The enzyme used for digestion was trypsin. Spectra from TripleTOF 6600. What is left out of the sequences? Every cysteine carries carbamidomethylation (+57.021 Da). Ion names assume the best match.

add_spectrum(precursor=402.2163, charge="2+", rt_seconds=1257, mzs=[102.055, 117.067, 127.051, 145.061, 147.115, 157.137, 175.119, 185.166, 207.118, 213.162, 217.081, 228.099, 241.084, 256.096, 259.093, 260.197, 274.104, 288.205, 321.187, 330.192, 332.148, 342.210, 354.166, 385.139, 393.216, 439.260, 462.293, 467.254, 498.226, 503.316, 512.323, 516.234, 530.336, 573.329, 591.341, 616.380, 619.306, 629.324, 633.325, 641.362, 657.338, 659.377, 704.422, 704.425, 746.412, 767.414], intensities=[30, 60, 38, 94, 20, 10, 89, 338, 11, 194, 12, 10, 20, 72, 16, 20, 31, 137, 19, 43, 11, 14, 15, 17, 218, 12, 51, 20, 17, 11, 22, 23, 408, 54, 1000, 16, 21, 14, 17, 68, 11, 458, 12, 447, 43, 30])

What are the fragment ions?
175.12 [y1 +R], 288.21 [y2 +L], 530.34 [y4 +EL], 659.38 [y5 +E], 330.19 [y5++], 746.41 [y6 +S], 145.06 [b2 +GS], 274.10 [b3 +E], 516.23 [b5 +EL], 629.32 [b6 +L], 512.32 [y4-H2O], 641.36 [y5-H2O], 321.19 [y5-H2O++], 127.05 [b2-H2O], 256.10 [b3-H2O], 385.14 [b4-H2O], 498.23 [b5-H2O], 117.07 [a2], 393.22 [parent-H2O++], 217.08 [int(SE)], 241.08 [int(EE-H2O)], 259.09 [int(EE)], 102.06 [Imm-E]

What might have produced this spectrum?
1. GSEELLR - secure

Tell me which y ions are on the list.
y1, y2, y4, y5 and y6.

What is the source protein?
Sucrose-phosphate synthase (CEY00_Acc06472, A0A2R6RG28), residues 1015 to 1021.

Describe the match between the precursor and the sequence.
Calc. m/z 402.2165, error -0.5 ppm.

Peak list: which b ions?
b2, b3, b5 and b6.